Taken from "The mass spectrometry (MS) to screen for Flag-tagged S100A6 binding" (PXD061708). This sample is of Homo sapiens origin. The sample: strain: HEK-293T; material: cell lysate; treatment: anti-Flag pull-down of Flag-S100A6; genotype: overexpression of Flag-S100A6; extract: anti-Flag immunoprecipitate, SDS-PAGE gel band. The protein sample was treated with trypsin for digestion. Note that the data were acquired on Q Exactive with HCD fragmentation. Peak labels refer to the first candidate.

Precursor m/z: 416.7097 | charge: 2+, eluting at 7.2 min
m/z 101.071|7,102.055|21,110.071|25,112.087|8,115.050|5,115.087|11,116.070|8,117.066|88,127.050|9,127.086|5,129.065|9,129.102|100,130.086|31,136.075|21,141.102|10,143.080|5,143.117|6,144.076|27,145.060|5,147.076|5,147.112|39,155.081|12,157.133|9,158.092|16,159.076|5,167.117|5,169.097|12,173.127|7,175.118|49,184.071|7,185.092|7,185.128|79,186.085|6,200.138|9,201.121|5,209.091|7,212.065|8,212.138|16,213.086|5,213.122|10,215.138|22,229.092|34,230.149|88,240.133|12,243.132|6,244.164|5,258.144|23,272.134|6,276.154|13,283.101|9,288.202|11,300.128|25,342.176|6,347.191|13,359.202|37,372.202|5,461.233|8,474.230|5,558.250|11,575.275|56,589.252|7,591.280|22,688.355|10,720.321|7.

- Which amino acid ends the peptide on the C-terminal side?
  Lysine, written K.

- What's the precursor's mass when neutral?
  In daltons, 831.405, from (m/z − 1.00728) × 2.

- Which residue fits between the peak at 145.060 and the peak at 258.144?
  A residue mass of 113.084, that of leucine or isoleucine (L/I), matches the observed gap of 113.084.

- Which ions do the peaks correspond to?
  147.112,y1+
276.154,y2+
347.191,y3+
461.233,y4+
575.275,y5+
688.355,y6+
145.060,b1+
258.144,b2+
129.102,y1-H2O+
130.086,y1-NH3+
558.250,y5-NH3+
240.133,b2-H2O+
117.066,a1+
230.149,a2+
300.128,int(NNA)
342.176,int(INN)
102.055,imm. E

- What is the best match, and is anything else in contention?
  [Carbamidomethyl]-SINNAEK (confidence 0.85); or other (confidence 0.15)

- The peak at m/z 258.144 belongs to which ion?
  m/z 258.144 is identified as b2+, representing the first 2 residues (SI), charge 1+.

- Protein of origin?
  Small ribosomal subunit protein uS8 (RPS15A, P62244), residues 13 to 19.